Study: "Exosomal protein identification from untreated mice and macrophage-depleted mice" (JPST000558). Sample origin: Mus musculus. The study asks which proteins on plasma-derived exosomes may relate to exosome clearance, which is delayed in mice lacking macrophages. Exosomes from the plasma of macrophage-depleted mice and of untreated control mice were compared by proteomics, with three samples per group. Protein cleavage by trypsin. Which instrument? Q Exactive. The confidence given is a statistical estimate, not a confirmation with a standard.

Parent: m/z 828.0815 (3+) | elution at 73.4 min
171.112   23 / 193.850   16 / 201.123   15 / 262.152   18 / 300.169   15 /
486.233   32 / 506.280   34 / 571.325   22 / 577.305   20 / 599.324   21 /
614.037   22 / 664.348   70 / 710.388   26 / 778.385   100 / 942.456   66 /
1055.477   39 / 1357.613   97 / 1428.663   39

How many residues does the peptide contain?
23 amino acid residues.

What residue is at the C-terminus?
Arginine (R)

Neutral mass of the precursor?
2481.223 Da; that is (m/z − 1.00728) times 3.

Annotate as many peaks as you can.
mz,ion
262.15,y2+
506.28,y4+
577.31,y5+
664.35,y6+
778.39,y7+
1055.48,y9+
1357.61,y13+
1428.66,y14+
942.46,y18++
171.11,b2+
486.23,b4+
599.32,b5+
571.33,a5+
300.17,int(WL)

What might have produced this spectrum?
{"GLEWLGVIWAGGSTNYNSALMSR": "confident"}

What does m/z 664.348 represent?
For m/z 664.348, the assignment is y6+: the last 6 residues (SALMSR), charge 1+.

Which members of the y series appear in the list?
y2, y4, y5, y6, y7, y9, y13, y14 and y18.

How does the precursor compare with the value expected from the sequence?
By calculation the m/z is 828.0776, which means an error of +4.7 ppm.